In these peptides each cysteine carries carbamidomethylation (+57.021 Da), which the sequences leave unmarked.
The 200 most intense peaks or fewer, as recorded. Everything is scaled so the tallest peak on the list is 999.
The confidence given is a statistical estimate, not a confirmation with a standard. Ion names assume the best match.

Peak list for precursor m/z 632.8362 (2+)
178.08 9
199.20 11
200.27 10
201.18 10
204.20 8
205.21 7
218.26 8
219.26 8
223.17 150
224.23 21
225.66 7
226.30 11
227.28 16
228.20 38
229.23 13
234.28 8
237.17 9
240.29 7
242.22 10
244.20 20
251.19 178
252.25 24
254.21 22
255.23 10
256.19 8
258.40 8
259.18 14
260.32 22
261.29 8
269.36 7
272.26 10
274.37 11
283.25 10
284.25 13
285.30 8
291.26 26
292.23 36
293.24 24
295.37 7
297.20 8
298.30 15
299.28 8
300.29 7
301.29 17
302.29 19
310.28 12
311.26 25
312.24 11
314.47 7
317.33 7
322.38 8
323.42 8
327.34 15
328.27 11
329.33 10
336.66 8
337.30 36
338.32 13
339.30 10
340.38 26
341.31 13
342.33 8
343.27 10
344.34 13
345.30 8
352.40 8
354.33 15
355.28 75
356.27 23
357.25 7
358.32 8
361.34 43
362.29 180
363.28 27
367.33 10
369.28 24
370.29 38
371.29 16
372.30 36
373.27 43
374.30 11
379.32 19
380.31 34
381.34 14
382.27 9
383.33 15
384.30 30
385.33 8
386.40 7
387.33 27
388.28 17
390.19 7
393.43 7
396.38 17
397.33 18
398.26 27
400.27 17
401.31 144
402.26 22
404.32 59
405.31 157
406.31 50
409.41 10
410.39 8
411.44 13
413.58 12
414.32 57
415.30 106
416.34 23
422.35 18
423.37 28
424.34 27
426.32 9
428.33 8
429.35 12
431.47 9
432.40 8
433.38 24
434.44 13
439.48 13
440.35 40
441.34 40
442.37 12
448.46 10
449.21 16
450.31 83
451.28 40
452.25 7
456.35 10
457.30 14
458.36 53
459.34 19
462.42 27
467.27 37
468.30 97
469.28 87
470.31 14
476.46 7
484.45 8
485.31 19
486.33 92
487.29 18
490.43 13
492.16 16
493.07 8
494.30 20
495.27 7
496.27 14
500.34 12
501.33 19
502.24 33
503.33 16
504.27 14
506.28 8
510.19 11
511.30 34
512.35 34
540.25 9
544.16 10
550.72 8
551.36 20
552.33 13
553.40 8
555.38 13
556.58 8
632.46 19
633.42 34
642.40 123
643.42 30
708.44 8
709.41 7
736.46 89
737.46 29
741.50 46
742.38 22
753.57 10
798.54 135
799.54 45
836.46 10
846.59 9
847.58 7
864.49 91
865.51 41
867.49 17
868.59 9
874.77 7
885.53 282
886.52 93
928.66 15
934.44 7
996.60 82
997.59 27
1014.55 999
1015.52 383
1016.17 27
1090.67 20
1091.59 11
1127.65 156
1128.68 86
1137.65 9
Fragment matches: 223.17 -> a2, 251.19 -> b2, 362.29 -> b3-18 or y6-18(2+), 380.31 -> b3, 384.30 -> y3-17, 385.33 -> y3-17 isotope, 401.31 -> y3, 402.26 -> y3 isotope, 467.27 -> b4, 511.30 -> y4-18, 512.35 -> y4-17, 642.40 -> y5, 643.42 -> y5 isotope, 736.46 -> b7, 737.46 -> b7 isotope, 741.50 -> y6, 742.38 -> y6 isotope, 798.54 -> y7, 799.54 -> y7 isotope, 864.49 -> b8, 865.51 -> b8 isotope, 885.53 -> y8, 886.52 -> y8 isotope, 996.60 -> y9-18, 1014.55 -> y9, 1015.52 -> y9 isotope, 1090.67 -> b10, 1091.59 -> b10 isotope, 1127.65 -> y10, 1128.68 -> y10 isotope
Best candidate: HIESGVIQPER
P(correct): 0.99
Other candidates: none found
Formula: C54H89N17O18 | Calculated mass: 1263.6571 Da | Error: +0.6 ppm | Bond coverage: 9 of 10 | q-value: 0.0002 | Protein: Dehydrogenase (B9G79_03565, A0A1Z3N5F7) | Residues: 109-119 | Protein's organism: Bdellovibrio bacteriovorus | Precursor neutral mass: 1263.658 Da

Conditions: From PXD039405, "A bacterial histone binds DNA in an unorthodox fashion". Sample conditions: organism: Bdellovibrio bacteriovorus; material: cells; extract: sucrose gradient top fraction (soluble cytosolic proteins); method: LTQ Orbitrap Velos, CID, 120 min stepped gradient. Enzymatic digestion was performed using trypsin. Fragmentation was carried out by CID. The fragment scans are low resolution (about ±0.5 m/z).